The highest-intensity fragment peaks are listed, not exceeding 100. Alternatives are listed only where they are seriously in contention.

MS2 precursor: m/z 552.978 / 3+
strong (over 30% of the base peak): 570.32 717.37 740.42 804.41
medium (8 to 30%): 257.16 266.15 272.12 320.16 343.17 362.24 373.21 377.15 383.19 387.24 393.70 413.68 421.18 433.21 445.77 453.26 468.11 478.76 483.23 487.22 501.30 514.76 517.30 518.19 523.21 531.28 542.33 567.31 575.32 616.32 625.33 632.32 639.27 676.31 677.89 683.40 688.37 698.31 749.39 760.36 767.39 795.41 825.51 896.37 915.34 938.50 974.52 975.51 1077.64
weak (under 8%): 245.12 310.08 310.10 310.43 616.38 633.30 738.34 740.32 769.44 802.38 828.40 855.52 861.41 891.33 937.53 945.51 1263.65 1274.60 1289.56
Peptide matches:
1. KAGVDVLGISTDKPEK - 99%
Mods: none
Elemental formula: C72H125N19O25
Theoretical neutral mass: 1655.9094 Da
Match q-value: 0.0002
Protein: Putative peroxiredoxin bcp (bcp, P0AE54)
Protein's organism: Escherichia coli
Residues whose order the peaks leave open: K1-G3, V4-V6, P14-K16
Interpreted peaks: y3 at 373.21; y4 at 501.30; y5 at 616.32; y6 at 717.37; y7 at 804.41; y9 at 974.52; b3 at 257.16; b6 at 570.32; b7 at 683.40; b8 at 740.42; y7-H2O^2 at 393.70; y9-H2O^2 at 478.76; a6 at 542.33; internal-GVD at 272.12

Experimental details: Source species: Escherichia coli. Tryptic digest of Escherichia coli proteins was fractionated by strong cation exchange (SCX) StageTips and measured on a trapped ion mobility instrument. The data serve to test a model that predicts peptide collision cross section (CCS) values. Recorded for this sample: run type: fraction series; extract: tryptic digest, SCX StageTip fractionation; fraction: SCX fraction 2. The digesting enzyme was trypsin. Spectra were acquired on timsTOF Pro.